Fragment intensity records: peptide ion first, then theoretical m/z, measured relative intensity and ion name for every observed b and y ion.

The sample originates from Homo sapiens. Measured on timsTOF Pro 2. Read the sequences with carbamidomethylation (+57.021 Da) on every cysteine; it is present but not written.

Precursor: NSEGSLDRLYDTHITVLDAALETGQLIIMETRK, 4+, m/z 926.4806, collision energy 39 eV
• 404.26|38 (y_3)
• 445.76|56 (y_7^2+)
• 502.30|69 (y_8^2+)
• 533.30|50 (y_4)
• 594.84|50 (y_10^2+)
• 664.34|54 (y_5)
• 676.31|45 (b_12^2+)
• 703.29|22 (b_7)
• 709.89|78 (y_12^2+)
• 744.84|67 (b_13^2+)
• 766.43|55 (y_13^2+)
• 777.43|100 (y_6)
• 801.38|48 (b_14^2+)
• 837.47|71 (y_15^2+)
• 851.91|5 (b_15^2+)
• 890.51|43 (y_7)
• 894.98|54 (y_16^2+)
• 901.44|67 (b_16^2+)
• 951.52|78 (y_17^2+)
• 957.98|56 (b_17^2+)
• 1001.06|39 (y_18^2+)
• 1003.60|35 (y_8)
• 1051.01|57 (b_19^2+)
• 1051.58|47 (y_19^2+)
• 1086.53|40 (b_20^2+)
• 1108.12|52 (y_20^2+)
• 1131.66|30 (y_9)
• 1135.54|30 (b_10)
• 1143.07|66 (b_21^2+)
• 1188.68|52 (y_10)
• 1207.60|54 (b_22^2+)
• 1250.56|20 (b_11)
• 1289.72|12 (y_11)
• 1351.61|35 (b_12)
• 1418.77|15 (y_12)

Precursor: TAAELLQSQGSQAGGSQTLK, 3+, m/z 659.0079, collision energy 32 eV
• 361.24|41 (y_3)
• 373.17|40 (b_4)
• 486.26|40 (b_5)
• 576.34|32 (y_5)
• 599.34|18 (b_6)
• 633.36|29 (y_6)
• 688.84|48 (y_14^2+)
• 690.38|91 (y_7)
• 727.40|21 (b_7)
• 745.38|3 (y_15^2+)
• 761.42|100 (y_8)
• 814.43|15 (b_8)
• 889.47|43 (y_9)
• 942.49|37 (b_9)
• 976.51|25 (y_10)
• 999.51|38 (b_10)
• 1033.53|37 (y_11)
• 1086.54|24 (b_11)

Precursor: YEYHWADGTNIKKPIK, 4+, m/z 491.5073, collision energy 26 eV
• 357.25|79 (y_3)
• 485.34|66 (y_4)
• 499.82|67 (y_9^2+)
• 557.33|97 (y_10^2+)
• 562.23|70 (b_9^2+)
• 592.85|100 (y_11^2+)
• 613.44|76 (y_5)
• 685.89|65 (y_12^2+)
• 754.42|52 (y_13^2+)
• 779.31|21 (b_5)
• 840.57|44 (y_7)
• 941.61|48 (y_8)
• 965.38|56 (b_7)
• 1022.40|60 (b_8)
• 1237.49|30 (b_10)

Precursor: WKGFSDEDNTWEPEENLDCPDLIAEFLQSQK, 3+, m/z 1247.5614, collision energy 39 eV
• 490.26|100 (y_4)
• 750.41|80 (y_6)
• 1096.96|95 (b_18^2+)
• 1123.54|76 (y_19^2+)
• 1176.97|72 (b_19^2+)
• 1366.57|67 (b_11)
• 1388.74|61 (y_12)
• 1431.61|58 (b_24^2+)
• 1495.61|44 (b_12)